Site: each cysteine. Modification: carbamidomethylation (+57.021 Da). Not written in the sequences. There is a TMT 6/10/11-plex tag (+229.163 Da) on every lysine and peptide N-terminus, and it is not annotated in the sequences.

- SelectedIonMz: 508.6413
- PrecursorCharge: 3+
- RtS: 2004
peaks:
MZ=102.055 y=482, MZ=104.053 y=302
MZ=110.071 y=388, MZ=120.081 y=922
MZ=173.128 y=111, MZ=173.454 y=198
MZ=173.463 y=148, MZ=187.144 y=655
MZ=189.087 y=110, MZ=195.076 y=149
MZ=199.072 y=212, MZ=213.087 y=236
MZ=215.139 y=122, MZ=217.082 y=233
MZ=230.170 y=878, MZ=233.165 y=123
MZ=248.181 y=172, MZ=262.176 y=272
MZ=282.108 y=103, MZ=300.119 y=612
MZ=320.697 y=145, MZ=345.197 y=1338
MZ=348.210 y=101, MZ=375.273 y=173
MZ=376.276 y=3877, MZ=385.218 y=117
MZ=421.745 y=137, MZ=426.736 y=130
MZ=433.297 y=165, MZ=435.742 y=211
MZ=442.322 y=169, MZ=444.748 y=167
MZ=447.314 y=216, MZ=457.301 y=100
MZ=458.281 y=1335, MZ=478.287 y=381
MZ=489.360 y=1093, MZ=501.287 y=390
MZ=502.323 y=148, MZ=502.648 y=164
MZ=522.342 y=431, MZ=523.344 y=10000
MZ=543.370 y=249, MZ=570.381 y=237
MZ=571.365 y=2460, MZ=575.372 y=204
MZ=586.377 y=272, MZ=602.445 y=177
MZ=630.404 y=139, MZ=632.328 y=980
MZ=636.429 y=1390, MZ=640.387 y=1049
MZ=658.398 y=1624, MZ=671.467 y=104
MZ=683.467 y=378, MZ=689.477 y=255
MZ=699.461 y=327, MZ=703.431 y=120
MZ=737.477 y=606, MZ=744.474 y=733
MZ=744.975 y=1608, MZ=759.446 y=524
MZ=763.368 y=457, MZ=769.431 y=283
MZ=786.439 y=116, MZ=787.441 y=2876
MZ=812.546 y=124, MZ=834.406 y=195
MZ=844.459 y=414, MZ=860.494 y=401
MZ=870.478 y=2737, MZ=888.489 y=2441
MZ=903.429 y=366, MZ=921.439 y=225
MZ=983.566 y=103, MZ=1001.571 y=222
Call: N(deam)LLSETIFK
ID confidence: 99%
Next best: nothing close
Formula: C65[13C]8H120N12[15N]2O20; Calculated mass: 1522.9012 Da; Mass error: +0.5 ppm; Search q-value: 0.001; Source protein: A-kinase anchor protein 3 (AKAP3, O75969); Protein positions: 600-608; Species: Homo sapiens; Precursor neutral mass: 1522.902 Da; Stretches of unproven order: none
Labelled peaks: 102.055 [imm(E)], 120.081 [imm(F)], 187.144 [internal-TI-CO], 189.087 [internal-SE-CO], 199.072 [internal-SE-H2O], 215.139 [internal-TI], 217.082 [internal-SE], 230.170 [whole tag], 262.176 [y2^2+], 345.197 [b1], 376.276 [y1], 458.281 [b2], 523.344 [y2], 543.370 [a3], 571.365 [b3], 630.404 [a4], 636.429 [y3], 640.387 [b4-H2O], 658.398 [b4], 737.477 [y4], 759.446 [a5], 769.431 [b5-H2O], 787.441 [b5], 860.494 [a6], 870.478 [b6-H2O], 888.489 [b6], 983.566 [b7-H2O], 1001.571 [b7]

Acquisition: Sampled organism(s): Homo sapiens. Sample conditions: material: sperm from semen; clinical group: normal. Digestion enzyme: trypsin. Recorded with HCD fragmentation (instrument: Orbitrap Fusion).